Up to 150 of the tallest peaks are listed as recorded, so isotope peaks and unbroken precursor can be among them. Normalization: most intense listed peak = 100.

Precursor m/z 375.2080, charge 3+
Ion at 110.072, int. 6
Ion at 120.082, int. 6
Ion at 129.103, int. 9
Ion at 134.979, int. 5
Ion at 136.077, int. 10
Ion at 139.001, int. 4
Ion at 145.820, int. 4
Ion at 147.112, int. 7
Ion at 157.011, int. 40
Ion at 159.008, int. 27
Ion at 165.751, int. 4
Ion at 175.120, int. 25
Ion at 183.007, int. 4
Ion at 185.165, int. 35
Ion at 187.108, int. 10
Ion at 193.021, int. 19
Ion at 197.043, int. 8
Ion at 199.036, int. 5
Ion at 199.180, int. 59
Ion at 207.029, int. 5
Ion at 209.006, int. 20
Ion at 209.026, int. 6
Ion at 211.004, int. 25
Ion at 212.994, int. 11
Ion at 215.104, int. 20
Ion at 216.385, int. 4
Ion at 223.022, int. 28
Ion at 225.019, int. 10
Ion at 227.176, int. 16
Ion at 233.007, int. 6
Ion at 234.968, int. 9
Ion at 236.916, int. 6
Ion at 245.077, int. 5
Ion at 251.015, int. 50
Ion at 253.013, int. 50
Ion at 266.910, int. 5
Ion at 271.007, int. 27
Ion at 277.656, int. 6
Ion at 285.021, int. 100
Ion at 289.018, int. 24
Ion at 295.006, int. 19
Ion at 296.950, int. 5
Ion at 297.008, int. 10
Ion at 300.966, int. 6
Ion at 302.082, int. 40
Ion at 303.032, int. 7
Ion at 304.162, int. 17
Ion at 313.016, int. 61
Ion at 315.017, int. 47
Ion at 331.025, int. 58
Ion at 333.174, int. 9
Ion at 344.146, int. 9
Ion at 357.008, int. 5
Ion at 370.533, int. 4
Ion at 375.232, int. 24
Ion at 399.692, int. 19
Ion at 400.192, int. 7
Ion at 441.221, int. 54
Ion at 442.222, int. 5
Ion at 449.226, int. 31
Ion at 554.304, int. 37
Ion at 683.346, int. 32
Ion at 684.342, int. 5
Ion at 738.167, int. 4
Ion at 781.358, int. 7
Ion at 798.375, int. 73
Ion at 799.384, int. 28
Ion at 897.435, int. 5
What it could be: {"IIVDEIHER": "60%", "LLVDEIHER": "40%"}
Observed mass: 1122.602 Da
Peak annotations for the first candidate: H immonium = 110.072, y1 = 175.120, a2 = 199.180, b2 = 227.176, y4^2 = 277.656, y2 = 304.162, y5-18^2 = 333.174, internal VDE = 344.146, y6^2 = 399.692, y6^2 isotope = 400.192, y3 = 441.221, y3 isotope = 442.222, y7^2 = 449.226, y4 = 554.304, y5 = 683.346, y6-17 = 781.358, y6 = 798.375, y6 isotope = 799.384, y7 = 897.435

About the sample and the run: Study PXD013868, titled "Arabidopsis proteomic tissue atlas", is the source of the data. The sample under study is from Arabidopsis thaliana. Sample conditions: strain: Columbia-0; genotype: wild type. The proteins underwent trypsin digestion. Spectra were recorded on Q Exactive HF using HCD fragmentation.